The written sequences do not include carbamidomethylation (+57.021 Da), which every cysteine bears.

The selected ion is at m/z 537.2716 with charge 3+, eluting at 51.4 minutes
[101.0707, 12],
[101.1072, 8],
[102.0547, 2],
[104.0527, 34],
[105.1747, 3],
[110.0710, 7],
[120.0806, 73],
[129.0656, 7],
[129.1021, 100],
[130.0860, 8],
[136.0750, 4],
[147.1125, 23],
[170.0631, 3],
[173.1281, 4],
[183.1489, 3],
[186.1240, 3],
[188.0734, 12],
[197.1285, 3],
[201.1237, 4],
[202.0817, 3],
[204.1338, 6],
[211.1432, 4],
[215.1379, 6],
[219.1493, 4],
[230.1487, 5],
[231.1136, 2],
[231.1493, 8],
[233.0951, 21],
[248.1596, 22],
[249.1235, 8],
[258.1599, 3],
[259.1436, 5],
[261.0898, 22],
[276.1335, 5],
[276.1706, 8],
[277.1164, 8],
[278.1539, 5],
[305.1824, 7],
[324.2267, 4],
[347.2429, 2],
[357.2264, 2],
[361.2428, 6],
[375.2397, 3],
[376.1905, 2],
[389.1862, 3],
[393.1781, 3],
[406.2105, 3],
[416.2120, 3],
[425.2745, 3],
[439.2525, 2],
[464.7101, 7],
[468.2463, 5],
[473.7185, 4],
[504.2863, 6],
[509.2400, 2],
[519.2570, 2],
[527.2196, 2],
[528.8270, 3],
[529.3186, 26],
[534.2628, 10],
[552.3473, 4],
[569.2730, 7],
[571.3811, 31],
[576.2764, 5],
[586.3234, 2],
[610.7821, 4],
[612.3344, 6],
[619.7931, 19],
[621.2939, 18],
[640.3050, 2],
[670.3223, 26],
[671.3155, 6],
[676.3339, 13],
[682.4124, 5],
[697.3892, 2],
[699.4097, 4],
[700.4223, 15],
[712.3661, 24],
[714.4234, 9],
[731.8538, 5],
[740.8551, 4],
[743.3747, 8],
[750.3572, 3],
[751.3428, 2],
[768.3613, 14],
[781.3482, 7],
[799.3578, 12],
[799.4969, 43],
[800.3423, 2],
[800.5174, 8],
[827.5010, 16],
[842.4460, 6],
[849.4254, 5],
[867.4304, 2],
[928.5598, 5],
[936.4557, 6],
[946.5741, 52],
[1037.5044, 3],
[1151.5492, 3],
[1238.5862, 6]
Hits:
* SEKAPVMVFSGTNSR, 0.99
Formula: C68H112N20O23S | Calculated monoisotopic mass: 1608.7930 Da | Error: -0.0 ppm | Bonds covered: 7 of 14 | Measured neutral mass: 1608.793 Da | Order not fixed by the main ion series: S1-A4, P5-V6, G11-T12, N13-R15
Assigned peaks: 101.1072 is imm K, 102.0547 is imm E, 104.0527 is imm M, 120.0806 is imm F, 376.1905 is y3, 416.2120 is b4, 534.2628 is y5, 612.3344 is b6, 621.2939 is y6, 743.3747 is b7, 750.3572 is y7-H2O, 751.3428 is y7-NH3, 768.3613 is y7, 842.4460 is b8, 849.4254 is y8-H2O, 867.4304 is y8
Probably co-isolated: MEISNTSHPFYTGK [z=3] - 147.1125 is y1, 204.1338 is y2, 261.0898 is b2, 305.1824 is y3, 468.2463 is y4, 712.3661 is y6, 936.4557 is y8, 1037.5044 is y9, 1151.5492 is y10, 1238.5862 is y11

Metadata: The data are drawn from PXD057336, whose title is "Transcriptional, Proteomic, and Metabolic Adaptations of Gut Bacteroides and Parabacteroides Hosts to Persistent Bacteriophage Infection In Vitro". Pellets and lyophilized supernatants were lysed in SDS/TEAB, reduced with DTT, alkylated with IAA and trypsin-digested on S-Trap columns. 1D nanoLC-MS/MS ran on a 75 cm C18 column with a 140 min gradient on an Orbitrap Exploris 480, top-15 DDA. The digesting enzyme was trypsin. Spectra were recorded on Orbitrap Exploris 480 using HCD fragmentation.